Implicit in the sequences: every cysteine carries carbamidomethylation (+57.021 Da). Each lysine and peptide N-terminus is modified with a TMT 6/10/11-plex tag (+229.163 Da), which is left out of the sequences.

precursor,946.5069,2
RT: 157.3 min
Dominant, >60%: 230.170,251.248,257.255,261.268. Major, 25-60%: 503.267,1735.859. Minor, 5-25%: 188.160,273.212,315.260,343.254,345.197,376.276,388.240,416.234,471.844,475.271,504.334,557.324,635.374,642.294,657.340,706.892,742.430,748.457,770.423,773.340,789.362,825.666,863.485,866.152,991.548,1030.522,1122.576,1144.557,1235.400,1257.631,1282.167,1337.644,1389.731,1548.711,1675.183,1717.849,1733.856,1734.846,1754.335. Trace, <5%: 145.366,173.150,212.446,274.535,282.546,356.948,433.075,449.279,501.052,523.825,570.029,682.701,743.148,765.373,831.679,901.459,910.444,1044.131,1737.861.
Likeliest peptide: DASPGIMQDLMQK, confident
Modified residues: only the fixed ones
Error: +2.3 ppm
Bond coverage: 11 of 12
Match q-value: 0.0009
Species: Mytilus galloprovincialis
Precursor neutral mass: 1890.999 Da
Order taken from the database: P4-G5
Ions assigned: 376.276: y1 +K; 504.334: y2 +Q; 635.374: y3 +M; 748.457: y4 +L; 863.485: y5 +D; 991.548: y6 +Q; 1122.576: y7 +M; 1389.731: y10 +PGI; 345.197: b1 +D; 416.234: b2 +A; 503.267: b3 +S; 657.340: b5 +PG; 770.423: b6 +I; 901.459: b7 +M; 1144.557: b9 +QD; 1257.631: b10 +L; 388.240: a2; 475.271: a3; 742.430: a6; 642.294: internal PGIMQD; 230.170: whole tag

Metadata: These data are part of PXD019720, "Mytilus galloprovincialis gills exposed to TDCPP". The sample was sourced from Mytilus galloprovincialis. Experimental condition: run type: fraction series; material: gills; mixed conditions: control, solvent control (acetone) and TDCPP 10 µg/L at 7 and 28 days; extract: high pH reversed-phase peptide fraction; fraction: fraction 5. The sample was digested using trypsin. Instrument: LTQ Orbitrap Elite.